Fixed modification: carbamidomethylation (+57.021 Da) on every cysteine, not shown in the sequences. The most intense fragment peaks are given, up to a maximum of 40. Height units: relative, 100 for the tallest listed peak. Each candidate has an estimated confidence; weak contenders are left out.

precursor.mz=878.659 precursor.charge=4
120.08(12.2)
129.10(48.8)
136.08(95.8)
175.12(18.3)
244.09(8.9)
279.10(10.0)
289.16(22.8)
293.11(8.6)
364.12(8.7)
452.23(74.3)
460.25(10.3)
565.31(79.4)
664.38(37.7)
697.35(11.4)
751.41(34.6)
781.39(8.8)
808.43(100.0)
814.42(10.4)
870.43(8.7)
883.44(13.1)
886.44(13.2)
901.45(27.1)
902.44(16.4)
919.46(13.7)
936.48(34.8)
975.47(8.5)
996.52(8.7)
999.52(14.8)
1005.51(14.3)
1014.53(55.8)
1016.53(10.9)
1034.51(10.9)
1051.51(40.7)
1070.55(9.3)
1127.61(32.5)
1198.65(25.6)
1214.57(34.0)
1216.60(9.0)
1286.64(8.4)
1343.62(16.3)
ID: KPPTFGDASIIASEM[Oxidation]INCGYEYDQGSVIYNR
Conf.: 99%
PTMs: oxidation on M15
Molecular formula: C153H231N39O52S2
Intensity explained: 83%
Bonds covered: 17 of 30
Measured neutral mass: 3510.607 Da
Order taken from the database: K1-A8, S13-M15, I16-Y20
Assigned peaks:
175.12  y1
289.16  y2
452.23  y3
565.31  y4
664.38  y5
751.41  y6
808.43  y7
936.48  y8
1051.51  y9
1214.57  y10
1343.62  y11
814.42  b8
901.45  b9
1014.53  b10
1127.61  b11
1198.65  b12
781.39  b15++
919.46  y8-NH3
1034.51  y9-NH3
883.44  b9-H2O
996.52  b10-H2O
886.44  b17-NH3++
244.09  internal DQ
279.10  internal YD
293.11  internal YE
364.12  internal SEM[Oxidation]
120.08  immonium F
136.08  immonium Y

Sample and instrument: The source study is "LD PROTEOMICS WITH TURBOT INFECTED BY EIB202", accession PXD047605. The specimen is from Scophthalmus maximus. Recorded for this sample: material: liver lipid droplets; time: 48 hours post-injection; treatment: PBS injection (control). Protein digestion was performed with trypsin. Peptides were fragmented with HCD and the spectra were recorded on Q Exactive HF.